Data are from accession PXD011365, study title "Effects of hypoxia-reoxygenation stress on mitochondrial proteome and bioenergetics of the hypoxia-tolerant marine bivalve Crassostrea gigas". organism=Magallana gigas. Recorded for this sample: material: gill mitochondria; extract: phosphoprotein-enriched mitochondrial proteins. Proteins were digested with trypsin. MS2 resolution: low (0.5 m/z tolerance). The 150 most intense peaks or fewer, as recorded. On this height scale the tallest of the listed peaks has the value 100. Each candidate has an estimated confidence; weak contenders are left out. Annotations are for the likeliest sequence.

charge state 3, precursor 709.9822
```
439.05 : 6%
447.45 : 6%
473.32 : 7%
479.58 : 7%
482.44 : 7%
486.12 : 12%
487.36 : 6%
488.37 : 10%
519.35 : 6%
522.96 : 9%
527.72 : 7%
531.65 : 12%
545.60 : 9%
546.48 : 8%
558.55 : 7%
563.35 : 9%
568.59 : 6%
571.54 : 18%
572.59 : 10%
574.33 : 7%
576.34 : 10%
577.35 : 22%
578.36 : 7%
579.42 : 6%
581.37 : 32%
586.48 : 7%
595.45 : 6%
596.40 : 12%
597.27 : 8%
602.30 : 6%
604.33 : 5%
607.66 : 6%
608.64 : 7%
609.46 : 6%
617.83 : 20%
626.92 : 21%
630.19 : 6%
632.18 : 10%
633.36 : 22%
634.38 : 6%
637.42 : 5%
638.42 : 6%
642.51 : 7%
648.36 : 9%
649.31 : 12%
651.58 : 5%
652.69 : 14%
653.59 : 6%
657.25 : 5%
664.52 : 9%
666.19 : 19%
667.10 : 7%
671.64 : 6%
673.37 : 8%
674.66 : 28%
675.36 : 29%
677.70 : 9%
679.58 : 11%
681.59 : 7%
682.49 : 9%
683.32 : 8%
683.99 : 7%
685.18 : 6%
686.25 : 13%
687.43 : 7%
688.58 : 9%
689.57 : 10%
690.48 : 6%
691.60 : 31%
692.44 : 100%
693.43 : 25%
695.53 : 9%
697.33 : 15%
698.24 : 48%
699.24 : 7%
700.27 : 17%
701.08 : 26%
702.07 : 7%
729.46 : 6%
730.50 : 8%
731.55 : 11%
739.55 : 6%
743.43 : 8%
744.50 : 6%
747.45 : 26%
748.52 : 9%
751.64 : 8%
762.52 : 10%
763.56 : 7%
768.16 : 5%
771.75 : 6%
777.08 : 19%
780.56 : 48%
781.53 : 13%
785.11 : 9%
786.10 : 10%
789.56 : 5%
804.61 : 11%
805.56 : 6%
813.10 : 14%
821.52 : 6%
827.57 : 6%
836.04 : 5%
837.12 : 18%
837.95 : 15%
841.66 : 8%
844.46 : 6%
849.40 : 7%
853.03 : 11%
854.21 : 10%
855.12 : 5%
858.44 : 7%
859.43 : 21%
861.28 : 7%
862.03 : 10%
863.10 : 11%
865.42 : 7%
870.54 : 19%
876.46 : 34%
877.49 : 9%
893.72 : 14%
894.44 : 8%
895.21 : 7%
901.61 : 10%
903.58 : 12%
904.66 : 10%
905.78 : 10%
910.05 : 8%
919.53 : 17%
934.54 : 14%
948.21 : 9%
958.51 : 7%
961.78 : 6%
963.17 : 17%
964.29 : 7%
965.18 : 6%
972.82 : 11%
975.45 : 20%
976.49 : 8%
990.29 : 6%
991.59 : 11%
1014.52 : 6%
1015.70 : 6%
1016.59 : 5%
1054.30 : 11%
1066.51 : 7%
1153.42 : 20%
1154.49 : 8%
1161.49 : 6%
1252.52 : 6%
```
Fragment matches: y5 (519.35); y6 (576.34); y7 (633.36); y8 (747.45); y9 (876.46); y10 (975.45); y10++ (488.37); y14++ (731.55); y15++ (813.10); y16++ (870.54); y18++ (934.54); b7 (780.56); b8 (894.44); b9 (1054.30); b10 (1153.42); b10++ (577.35); b11 (1252.52); b11++ (626.92); b12++ (691.60); b14++ (777.08); b16++ (863.10); b17++ (919.53); b18++ (948.21); b6-H2O (649.31); y12++ or b11-H2O++ (617.83); y7 M+1 (634.38); b7 M+1 (781.53); y9 M+1 (877.49); y10 M+1 (976.49); b10 M+1 (1154.49)
First choice: EMGADYINC[Carbamidomethyl]VVENGGDLGSK (98%)
Modifications: carbamidomethylation on C9
Calculated mass: 2126.9249 Da
Mass error: -0.0 ppm
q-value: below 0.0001
Measured neutral mass: 2126.925 Da
Residues the ladder does not order: E1-M2, G3-A4, S19-K20